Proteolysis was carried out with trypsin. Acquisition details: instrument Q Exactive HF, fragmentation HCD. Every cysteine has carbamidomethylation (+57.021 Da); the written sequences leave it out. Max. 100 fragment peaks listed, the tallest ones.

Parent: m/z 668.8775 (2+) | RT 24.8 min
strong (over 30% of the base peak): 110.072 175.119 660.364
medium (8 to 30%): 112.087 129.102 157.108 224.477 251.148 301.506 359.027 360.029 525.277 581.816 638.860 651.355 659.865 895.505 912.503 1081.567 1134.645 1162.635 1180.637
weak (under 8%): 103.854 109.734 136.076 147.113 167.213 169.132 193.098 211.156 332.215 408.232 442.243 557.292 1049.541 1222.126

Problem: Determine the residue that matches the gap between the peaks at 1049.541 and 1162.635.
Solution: Between the peaks lies a gap of 113.094, matching leucine or isoleucine (L/I), for which the residue mass is 113.084.

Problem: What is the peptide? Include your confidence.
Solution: RVGESIAQAHLR
ID confidence: firm, 99%

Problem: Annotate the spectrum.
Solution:
  660.364 precursor-NH3^2
  175.119 y1
  110.072 imm. H
  525.277 b10^2
  1081.567 y10
  1180.637 y11
  157.108 y1-H2O
  1162.635 b11
  895.505 y8
  659.865 precursor-H2O^2
  112.087 imm. R-NH3
  581.816 b11^2
  251.148 int HL
  912.503 b9
  1049.541 b10
  442.243 b4
  408.232 y3-NH3

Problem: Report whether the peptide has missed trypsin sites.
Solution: The peptide has 1, after R1.

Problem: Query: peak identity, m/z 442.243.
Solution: m/z 442.243 is due to b4, that is, the first 4 residues (RVGE), charge 1+.

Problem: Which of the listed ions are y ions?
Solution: y1, y8, y10 and y11.